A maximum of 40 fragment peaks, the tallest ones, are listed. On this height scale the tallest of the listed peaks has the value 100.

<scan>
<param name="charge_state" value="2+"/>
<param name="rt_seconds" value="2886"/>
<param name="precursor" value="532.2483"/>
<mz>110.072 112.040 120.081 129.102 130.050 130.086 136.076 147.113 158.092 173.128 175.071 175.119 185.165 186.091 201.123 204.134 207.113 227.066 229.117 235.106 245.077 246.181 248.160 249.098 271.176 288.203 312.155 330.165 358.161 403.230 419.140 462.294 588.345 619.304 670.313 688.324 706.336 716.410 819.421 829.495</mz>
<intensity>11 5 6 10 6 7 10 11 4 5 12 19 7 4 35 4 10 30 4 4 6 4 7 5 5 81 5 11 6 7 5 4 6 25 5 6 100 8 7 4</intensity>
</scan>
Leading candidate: (ac)-SDISSEDLR
Certainty: 0.99
Alternatives: -
Modified residues: acetylation on the N-terminus | Calculated mass: 1062.4829 Da | Error: -0.8 ppm | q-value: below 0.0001 | Protein's organism: Drosophila melanogaster | Observed mass: 1062.482 Da
Assigned peaks:
m/z 706.336: y6
m/z 288.203: y2
m/z 201.123: int(IS)
m/z 227.066: b2-H2O
m/z 619.304: y5
m/z 175.119: y1
m/z 175.071: int(SS)
m/z 330.165: a3
m/z 819.421: y7
m/z 403.230: y3
m/z 130.050: b1
m/z 688.324: y6-H2O
m/z 358.161: b3
m/z 245.077: b2
m/z 271.176: y2-NH3
m/z 173.128: int(IS-CO)
m/z 419.140: int(SSED)
m/z 158.092: y1-NH3
m/z 229.117: int(DI)

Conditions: The sample originates from Drosophila melanogaster. The proteins had been digested by trypsin. Fragment spectra were generated by HCD and measured on Q Exactive.